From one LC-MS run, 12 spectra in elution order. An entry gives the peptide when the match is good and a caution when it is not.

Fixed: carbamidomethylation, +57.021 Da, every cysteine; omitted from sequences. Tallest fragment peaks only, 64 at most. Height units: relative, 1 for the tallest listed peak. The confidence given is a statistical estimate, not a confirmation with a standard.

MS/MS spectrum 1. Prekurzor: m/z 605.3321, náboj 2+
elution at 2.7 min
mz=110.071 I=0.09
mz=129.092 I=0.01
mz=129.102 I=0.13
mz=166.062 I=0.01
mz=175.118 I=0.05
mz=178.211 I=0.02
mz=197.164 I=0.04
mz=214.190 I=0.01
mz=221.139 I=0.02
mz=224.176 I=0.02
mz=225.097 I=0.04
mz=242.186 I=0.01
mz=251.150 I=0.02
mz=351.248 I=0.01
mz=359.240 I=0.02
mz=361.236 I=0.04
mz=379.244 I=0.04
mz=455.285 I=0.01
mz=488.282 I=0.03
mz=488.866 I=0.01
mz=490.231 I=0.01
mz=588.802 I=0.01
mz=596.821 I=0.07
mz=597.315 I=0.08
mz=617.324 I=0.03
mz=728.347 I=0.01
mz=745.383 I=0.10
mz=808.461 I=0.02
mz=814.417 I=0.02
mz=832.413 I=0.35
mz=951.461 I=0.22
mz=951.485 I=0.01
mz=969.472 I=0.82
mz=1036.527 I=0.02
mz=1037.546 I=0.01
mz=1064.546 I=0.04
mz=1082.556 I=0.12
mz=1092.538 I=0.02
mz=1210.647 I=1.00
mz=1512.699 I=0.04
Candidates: unknown

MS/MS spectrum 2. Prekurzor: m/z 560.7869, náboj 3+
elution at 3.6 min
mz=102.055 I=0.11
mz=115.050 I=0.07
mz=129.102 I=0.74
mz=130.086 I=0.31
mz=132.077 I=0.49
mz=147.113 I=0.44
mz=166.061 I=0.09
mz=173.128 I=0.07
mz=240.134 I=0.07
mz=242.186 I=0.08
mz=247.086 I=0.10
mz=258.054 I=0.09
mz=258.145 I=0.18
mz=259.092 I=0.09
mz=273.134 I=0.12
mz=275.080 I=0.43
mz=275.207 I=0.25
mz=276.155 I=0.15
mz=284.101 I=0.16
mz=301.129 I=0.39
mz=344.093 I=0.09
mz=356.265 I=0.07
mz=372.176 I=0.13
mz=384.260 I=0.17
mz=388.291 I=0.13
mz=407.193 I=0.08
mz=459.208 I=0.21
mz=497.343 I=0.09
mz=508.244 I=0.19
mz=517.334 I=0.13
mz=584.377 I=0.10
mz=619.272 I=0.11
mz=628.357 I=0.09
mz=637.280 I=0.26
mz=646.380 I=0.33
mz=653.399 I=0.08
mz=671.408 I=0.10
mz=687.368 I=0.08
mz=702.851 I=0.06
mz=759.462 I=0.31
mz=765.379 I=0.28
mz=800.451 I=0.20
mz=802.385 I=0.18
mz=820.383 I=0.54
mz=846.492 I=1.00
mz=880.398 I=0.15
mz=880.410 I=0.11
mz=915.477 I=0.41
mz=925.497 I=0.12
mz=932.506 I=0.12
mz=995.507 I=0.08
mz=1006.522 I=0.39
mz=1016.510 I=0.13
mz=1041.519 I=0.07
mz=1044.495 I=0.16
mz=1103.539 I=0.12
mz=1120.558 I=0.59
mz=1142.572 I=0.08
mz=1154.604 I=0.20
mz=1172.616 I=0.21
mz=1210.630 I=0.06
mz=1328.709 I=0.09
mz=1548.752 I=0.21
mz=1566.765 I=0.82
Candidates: unknown

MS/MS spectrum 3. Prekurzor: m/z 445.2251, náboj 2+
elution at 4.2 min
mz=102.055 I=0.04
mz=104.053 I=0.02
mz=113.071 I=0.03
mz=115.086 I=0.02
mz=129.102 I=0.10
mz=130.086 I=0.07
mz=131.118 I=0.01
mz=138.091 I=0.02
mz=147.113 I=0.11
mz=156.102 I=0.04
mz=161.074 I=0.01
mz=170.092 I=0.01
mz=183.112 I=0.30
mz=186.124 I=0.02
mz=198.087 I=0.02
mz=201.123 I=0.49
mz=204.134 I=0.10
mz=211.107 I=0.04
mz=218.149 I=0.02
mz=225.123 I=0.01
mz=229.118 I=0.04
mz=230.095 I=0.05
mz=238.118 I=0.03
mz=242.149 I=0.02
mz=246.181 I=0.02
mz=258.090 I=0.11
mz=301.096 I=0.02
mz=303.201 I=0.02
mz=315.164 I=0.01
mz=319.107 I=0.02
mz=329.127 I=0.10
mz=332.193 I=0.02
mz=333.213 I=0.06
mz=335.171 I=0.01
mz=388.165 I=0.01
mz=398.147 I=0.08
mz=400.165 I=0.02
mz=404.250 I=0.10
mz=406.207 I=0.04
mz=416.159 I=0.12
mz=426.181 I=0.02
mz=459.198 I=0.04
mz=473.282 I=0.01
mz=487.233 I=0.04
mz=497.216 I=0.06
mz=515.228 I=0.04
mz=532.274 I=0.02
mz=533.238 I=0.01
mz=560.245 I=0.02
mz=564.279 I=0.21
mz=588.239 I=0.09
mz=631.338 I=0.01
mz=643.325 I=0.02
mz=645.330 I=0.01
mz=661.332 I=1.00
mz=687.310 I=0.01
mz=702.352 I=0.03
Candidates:
* EVPCASVK - 95%
Fragment assignments:
* 147.113 = y1+
* 246.181 = y2+
* 333.213 = y3+
* 404.250 = y4+
* 564.279 = y5+
* 661.332 = y6+
* 229.118 = b2+
* 129.102 = y1-H2O+
* 130.086 = y1-NH3+
* 643.325 = y6-H2O+
* 211.107 = b2-H2O+
* 102.055 = a1+
* 201.123 = a2+
* 230.095 = internal PC-CO
* 258.090 = internal PC
* 301.096 = internal CAS-H2O
* 319.107 = internal CAS
* 329.127 = internal PCA
* 416.159 = internal PCAS
* 515.228 = internal PCASV

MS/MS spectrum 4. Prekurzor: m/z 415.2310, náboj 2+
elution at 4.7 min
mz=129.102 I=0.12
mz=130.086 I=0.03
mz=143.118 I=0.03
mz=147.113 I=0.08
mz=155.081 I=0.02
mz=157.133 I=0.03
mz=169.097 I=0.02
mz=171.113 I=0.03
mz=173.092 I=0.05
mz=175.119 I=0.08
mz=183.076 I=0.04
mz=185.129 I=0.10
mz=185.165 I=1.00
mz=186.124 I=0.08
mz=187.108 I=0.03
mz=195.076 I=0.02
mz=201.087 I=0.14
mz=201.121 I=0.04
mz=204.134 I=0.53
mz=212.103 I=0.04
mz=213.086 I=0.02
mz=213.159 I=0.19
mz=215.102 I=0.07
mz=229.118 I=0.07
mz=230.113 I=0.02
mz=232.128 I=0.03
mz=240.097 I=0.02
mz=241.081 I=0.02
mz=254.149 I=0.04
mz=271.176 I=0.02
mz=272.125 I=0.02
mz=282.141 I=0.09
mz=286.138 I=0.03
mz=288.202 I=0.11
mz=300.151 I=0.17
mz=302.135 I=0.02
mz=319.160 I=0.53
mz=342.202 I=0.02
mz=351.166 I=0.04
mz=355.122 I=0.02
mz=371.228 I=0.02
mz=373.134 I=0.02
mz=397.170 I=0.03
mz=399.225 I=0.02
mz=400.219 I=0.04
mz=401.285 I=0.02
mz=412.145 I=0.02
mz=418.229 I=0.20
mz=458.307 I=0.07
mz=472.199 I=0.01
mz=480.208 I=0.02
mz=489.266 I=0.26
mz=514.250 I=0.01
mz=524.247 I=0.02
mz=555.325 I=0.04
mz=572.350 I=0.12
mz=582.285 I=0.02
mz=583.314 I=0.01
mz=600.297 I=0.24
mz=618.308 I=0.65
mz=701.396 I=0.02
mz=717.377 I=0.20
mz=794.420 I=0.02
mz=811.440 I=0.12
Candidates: no confident match

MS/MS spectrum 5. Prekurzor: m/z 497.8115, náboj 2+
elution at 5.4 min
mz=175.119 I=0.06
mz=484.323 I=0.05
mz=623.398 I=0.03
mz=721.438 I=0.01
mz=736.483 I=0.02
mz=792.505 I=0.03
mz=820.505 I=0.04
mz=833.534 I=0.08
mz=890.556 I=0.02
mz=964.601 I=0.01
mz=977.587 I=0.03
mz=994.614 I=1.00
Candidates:
* RGSLPLPVR - 75%
* none of these - 25%
Fragment assignments:
* 175.119 = y1+
* 484.323 = y4+
* 721.438 = b7+
* 820.505 = b8+
* 792.505 = a8+
* 994.614 = precursor+

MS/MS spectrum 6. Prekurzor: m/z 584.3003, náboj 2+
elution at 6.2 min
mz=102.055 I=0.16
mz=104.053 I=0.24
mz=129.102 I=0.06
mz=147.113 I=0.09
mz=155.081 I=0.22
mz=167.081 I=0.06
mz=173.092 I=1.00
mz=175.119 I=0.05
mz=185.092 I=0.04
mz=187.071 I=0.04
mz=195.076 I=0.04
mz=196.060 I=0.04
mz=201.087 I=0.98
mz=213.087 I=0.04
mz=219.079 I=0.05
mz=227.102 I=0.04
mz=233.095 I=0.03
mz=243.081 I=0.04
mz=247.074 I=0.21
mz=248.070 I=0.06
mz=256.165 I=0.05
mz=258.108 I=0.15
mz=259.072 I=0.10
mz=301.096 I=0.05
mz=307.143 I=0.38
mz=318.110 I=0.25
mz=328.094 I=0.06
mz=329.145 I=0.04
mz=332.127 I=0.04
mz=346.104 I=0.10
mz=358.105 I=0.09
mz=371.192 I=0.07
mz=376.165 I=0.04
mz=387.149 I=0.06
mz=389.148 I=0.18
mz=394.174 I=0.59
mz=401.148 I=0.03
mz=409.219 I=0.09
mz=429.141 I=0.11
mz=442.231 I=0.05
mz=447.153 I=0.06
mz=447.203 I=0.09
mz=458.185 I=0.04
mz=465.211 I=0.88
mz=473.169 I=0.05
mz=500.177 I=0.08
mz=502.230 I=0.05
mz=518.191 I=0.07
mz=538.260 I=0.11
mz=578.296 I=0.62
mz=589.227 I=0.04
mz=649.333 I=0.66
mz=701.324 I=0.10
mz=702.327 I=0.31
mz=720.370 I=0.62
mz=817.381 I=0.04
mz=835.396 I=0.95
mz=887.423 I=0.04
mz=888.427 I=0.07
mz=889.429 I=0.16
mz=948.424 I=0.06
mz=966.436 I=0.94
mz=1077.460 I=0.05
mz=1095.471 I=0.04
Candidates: no reliable match

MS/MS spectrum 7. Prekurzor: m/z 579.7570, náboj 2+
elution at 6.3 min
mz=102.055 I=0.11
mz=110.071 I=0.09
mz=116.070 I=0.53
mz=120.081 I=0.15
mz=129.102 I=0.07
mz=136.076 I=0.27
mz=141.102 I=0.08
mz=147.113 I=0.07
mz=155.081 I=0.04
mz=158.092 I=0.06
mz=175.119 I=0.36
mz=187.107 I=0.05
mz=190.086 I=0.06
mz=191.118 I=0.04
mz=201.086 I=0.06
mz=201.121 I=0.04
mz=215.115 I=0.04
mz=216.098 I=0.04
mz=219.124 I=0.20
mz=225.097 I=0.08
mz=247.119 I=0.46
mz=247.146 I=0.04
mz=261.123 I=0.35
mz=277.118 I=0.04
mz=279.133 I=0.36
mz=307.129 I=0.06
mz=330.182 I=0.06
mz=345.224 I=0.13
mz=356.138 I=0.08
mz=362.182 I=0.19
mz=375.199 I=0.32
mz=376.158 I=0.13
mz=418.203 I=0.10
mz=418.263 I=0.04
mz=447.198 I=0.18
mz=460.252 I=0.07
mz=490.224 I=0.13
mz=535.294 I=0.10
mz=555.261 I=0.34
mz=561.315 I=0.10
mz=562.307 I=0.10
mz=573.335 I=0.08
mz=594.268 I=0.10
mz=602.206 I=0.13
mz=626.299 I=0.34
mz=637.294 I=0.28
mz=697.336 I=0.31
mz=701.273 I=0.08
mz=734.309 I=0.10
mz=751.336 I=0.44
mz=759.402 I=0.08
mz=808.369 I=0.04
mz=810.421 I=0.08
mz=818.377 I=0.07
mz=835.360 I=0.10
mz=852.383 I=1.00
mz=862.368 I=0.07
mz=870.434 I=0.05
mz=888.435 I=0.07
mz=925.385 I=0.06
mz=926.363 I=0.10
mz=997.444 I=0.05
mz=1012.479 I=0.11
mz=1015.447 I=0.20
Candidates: not identified

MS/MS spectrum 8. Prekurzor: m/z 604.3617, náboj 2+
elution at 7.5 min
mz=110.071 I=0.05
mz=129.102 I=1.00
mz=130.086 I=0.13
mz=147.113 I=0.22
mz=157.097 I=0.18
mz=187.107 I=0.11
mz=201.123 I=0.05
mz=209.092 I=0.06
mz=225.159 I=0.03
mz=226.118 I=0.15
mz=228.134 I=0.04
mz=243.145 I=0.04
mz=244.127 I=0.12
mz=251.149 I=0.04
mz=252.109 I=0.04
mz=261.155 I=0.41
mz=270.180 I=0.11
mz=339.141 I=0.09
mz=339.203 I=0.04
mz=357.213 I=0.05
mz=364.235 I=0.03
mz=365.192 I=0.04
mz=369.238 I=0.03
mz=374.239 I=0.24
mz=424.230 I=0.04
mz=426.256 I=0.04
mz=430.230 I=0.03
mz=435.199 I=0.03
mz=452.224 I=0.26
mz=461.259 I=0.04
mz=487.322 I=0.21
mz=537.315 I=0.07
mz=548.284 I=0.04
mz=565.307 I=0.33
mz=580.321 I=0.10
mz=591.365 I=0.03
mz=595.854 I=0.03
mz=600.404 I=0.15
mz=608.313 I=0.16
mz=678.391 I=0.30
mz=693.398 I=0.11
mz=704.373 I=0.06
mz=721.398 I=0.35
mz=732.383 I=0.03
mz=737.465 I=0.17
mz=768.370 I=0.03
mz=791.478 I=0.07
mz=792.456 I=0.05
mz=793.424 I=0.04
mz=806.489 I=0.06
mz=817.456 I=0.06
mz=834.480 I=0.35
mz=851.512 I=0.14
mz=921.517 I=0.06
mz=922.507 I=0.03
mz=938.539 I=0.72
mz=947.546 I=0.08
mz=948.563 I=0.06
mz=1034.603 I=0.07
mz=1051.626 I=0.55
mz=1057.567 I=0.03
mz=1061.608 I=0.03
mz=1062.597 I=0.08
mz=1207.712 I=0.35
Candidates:
* GVLKAVEHINK - 75%
* none of these - 25%
Fragment assignments:
* 147.113 = y1+
* 261.155 = y2+
* 374.239 = y3+
* 938.539 = y8+
* 1051.626 = y9+
* 157.097 = b2+
* 270.180 = b3+
* 834.480 = b8+
* 1061.608 = b10+
* 130.086 = y1-NH3+
* 243.145 = y2-H2O+
* 244.127 = y2-NH3+
* 357.213 = y3-NH3+
* 721.398 = y6-H2O+
* 793.424 = y7-NH3+
* 921.517 = y8-NH3+
* 461.259 = y8-NH3++
* 1034.603 = y9-NH3+
* 817.456 = b8-NH3+
* 129.102 = a2+
* 806.489 = a8+
* 1207.712 = precursor+
* 228.134 = internal IN
* 251.149 = internal HI
* 365.192 = internal HIN
* 110.071 = immonium H

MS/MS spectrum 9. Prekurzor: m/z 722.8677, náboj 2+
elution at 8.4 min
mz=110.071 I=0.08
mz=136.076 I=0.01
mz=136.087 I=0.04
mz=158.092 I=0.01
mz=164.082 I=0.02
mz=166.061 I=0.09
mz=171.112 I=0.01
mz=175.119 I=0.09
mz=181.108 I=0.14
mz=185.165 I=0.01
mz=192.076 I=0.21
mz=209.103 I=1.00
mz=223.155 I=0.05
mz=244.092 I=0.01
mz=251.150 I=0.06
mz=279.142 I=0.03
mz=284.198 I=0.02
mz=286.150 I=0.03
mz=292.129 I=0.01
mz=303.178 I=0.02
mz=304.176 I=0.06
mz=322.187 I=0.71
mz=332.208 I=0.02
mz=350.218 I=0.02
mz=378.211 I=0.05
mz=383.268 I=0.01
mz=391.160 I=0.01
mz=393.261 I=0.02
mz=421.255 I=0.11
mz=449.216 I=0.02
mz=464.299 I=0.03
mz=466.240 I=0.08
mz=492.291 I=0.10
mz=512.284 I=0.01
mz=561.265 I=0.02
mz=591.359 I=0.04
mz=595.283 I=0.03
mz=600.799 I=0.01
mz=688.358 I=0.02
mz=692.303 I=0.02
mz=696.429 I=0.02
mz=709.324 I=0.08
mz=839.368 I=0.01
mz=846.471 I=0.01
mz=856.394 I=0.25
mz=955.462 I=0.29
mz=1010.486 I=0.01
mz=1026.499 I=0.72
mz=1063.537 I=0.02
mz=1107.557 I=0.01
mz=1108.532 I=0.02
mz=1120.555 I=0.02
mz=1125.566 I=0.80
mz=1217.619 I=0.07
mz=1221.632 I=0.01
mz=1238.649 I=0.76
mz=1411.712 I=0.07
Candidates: none found

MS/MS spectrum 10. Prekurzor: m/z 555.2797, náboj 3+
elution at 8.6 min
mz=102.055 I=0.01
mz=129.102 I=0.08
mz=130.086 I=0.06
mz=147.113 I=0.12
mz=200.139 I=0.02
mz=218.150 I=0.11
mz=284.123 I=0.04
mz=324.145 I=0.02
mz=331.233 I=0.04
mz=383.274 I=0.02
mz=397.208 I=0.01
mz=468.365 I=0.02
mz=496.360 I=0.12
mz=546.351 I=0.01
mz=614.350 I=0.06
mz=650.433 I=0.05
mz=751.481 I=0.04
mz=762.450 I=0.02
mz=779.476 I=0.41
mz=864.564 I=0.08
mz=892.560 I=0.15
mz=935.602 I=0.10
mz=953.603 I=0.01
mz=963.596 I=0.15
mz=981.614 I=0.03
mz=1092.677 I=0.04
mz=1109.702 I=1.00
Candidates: no peptide assigned

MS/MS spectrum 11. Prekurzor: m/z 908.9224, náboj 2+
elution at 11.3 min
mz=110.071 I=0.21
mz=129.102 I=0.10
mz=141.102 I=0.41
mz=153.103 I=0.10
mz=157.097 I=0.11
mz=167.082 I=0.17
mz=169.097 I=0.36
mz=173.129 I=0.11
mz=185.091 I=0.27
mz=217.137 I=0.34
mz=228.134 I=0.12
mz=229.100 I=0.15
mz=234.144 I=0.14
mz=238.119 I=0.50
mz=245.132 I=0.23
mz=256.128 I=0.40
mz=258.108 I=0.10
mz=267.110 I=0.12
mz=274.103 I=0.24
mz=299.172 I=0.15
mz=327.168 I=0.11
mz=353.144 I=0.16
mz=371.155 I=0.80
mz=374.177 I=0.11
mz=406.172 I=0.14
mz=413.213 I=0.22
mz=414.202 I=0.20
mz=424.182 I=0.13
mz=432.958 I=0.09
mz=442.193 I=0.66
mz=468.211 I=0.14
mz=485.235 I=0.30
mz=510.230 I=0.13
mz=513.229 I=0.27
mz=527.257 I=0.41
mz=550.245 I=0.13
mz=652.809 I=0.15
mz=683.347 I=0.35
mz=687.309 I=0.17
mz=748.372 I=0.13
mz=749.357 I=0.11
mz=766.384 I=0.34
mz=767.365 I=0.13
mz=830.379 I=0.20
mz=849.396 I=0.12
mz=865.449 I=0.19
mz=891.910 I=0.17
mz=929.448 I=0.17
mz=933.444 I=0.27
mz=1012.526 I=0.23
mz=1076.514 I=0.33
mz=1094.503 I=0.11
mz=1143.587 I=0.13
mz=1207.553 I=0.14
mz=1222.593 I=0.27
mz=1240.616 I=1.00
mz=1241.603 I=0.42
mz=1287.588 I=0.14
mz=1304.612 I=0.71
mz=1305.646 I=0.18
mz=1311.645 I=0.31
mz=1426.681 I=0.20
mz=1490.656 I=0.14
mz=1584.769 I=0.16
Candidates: unidentified

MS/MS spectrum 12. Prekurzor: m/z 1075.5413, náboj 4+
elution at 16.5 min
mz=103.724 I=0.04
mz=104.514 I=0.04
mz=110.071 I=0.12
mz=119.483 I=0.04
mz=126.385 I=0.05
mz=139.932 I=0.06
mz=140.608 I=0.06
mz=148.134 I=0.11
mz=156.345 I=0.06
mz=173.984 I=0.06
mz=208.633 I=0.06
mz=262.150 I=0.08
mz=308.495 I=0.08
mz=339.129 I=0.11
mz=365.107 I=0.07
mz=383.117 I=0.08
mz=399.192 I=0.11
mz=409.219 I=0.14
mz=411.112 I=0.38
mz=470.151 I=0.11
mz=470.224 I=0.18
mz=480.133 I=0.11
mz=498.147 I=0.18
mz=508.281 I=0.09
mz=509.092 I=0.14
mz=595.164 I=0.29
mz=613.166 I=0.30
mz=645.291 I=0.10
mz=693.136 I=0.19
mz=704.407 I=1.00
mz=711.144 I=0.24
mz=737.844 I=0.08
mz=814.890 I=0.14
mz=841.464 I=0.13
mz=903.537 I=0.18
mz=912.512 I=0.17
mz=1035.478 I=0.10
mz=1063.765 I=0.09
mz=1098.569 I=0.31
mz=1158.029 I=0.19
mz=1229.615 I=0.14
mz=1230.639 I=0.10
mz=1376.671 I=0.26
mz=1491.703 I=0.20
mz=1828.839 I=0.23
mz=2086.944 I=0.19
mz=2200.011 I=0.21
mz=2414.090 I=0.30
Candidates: no peptide assigned

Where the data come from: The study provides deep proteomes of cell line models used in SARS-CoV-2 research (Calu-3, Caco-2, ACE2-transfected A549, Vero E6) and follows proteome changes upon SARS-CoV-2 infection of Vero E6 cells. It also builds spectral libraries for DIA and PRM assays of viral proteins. Sample conditions: material: cells. The sample was digested using trypsin. MS/MS acquired on Orbitrap Fusion Lumos.